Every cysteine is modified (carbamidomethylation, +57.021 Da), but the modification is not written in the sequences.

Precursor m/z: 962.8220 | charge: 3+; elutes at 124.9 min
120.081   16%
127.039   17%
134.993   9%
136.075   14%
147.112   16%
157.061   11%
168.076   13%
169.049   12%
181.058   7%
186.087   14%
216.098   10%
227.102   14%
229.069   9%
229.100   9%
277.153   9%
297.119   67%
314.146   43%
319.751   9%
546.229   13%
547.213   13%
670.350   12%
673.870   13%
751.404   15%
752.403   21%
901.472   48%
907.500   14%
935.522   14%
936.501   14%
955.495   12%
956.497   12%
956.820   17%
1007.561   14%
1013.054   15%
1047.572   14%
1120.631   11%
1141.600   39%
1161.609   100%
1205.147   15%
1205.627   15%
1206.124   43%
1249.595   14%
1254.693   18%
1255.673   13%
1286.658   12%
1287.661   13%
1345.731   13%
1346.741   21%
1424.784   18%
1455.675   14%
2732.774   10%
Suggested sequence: QGQYSPMAIEEQVAVIYAGVRGYLDK as its M+1 isotope [90%]
Molecular formula: C129H201N33O40S
Calculated mass: 2884.4429 Da
From protein: ATP synthase F(1) complex subunit alpha, mitochondrial (ATP5F1A, P25705)
Residues: 473-498
Protein's organism: Homo sapiens
Precursor neutral mass: 2885.444 Da (M+1 peak)
Order not shown by the fragments: Q1-G2, Y4-S5, P6-M7, A8-I9, E10-V13, A14-V15, Y17-A18, G19-V20, R21-D25
Peaks accounted for: immonium Y at 136.075, y1 at 147.112, b2-H2O at 168.076, b2 at 186.087, int(PM) at 229.100, int(IY) at 277.153, b3-NH3 at 297.119, b3 at 314.146, b5-H2O at 546.229, b5-NH3 at 547.213, y6 at 751.404, y6+i at 752.403, y8 at 907.500, y17²⁺ at 955.495, parent-NH3³⁺ at 956.820, y19²⁺ at 1047.572, y10 at 1141.600, y21²⁺ at 1161.609, y11 at 1254.693, y23²⁺ at 1286.658, y13 at 1424.784

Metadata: In terms of species, the sample is from Homo sapiens. The study asks whether the miRNA silencing factor GW182 from the cnidarian Nematostella works like its bilaterian counterparts. Fragments and mutants of Nematostella GW182 were used as baits for affinity purification from human HEK293 cells, with GST as the control, in two replicate series, to identify interaction partners such as CCR4-NOT and Argonaute. The sample: strain: HEK293; material: cells; method: affinity purification LC-MS/MS, Q Exactive. The enzyme used for digestion was trypsin. Fragmentation technique: HCD.